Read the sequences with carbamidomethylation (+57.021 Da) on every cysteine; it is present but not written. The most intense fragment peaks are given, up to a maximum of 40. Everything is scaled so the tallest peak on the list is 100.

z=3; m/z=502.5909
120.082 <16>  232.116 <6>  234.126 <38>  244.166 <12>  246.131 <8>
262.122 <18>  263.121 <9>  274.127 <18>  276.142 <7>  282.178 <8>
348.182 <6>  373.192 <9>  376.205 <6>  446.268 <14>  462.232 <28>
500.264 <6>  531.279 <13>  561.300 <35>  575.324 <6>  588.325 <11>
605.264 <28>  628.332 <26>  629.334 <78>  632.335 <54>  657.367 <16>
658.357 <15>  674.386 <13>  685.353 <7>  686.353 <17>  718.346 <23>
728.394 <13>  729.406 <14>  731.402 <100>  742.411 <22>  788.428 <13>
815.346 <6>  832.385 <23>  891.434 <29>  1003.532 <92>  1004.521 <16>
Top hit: KSEEMLNIVNNSK
Est. probability: 0.99
Mods: none | Elemental formula: C62H108N18O23S | Share of listed intensity explained: 19% | Bonds covered: 5 of 12 | Neutral mass: 1504.751 Da | Order taken from the database: K1-M5, N10-K13
Explained peaks: 462.232 is y4+, 561.300 is y5+, 674.386 is y6+, 788.428 is y7+, 605.264 is b5+, 718.346 is b6+, 832.385 is b7+

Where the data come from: The digesting enzyme was trypsin.